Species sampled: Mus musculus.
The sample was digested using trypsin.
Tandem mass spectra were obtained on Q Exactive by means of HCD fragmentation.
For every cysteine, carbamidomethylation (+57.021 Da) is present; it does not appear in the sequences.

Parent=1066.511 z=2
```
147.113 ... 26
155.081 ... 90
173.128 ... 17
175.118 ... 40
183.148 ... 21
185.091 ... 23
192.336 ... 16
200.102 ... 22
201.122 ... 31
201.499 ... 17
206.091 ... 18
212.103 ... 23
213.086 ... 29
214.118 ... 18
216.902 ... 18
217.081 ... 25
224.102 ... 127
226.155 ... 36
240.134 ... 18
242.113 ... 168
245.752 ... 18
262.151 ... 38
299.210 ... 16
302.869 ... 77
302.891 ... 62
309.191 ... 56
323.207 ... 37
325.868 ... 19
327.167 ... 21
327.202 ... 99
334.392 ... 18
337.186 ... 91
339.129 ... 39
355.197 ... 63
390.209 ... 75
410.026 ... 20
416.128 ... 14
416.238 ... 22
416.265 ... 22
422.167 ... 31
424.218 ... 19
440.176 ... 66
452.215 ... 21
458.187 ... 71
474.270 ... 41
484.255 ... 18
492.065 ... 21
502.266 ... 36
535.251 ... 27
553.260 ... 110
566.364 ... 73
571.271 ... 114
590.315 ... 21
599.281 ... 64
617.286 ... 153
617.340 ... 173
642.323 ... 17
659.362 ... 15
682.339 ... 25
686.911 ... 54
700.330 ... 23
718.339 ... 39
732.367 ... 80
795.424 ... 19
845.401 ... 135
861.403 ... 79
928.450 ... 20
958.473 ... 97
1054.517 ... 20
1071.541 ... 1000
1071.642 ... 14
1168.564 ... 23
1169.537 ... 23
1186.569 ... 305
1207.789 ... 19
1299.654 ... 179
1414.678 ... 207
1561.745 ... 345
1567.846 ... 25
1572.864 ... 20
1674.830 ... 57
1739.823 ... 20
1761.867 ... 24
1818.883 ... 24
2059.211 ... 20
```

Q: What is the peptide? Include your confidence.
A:
* TDPGSIFDIDPLEDNIQSR [0.99]

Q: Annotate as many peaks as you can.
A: 155.081 = internal-PG, 173.128 = internal-SI-CO, 175.118 = y1, 185.091 = internal-DP-CO, 201.122 = internal-SI, 213.086 = internal-DP, 217.081 = b2, 224.102 = internal-PGS-H2O, 242.113 = internal-PGS, 262.151 = y2, 355.197 = internal-PGSI, 390.209 = y3, 440.176 = b5-H2O, 458.187 = b5, 502.266 = internal-PGSIF, 553.260 = b6-H2O, 571.271 = b6, 617.340 = y5, 682.339 = internal-PLEDNI, 700.330 = b7-H2O, 718.339 = b7, 732.367 = y6, 861.403 = y7, 958.473 = y17²⁺, 1054.517 = y9-NH3, 1071.541 = y9, 1168.564 = y10-H2O, 1169.537 = y10-NH3, 1186.569 = y10, 1299.654 = y11, 1414.678 = y12, 1561.745 = y13, 1674.830 = y14, 1761.867 = y15, 1818.883 = y16

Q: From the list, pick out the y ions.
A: y1, y2, y3, y5, y6, y7, y9, y10, y11, y12, y13, y14, y15, y16 and y17.

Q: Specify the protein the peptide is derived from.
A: Nebulette (Nebl, B7ZCI2), residues 846 to 864.

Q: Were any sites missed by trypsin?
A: No site was missed.

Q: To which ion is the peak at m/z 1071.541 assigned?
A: m/z 1071.541 = y9; the last 9 residues (PLEDNIQSR), charge 1+.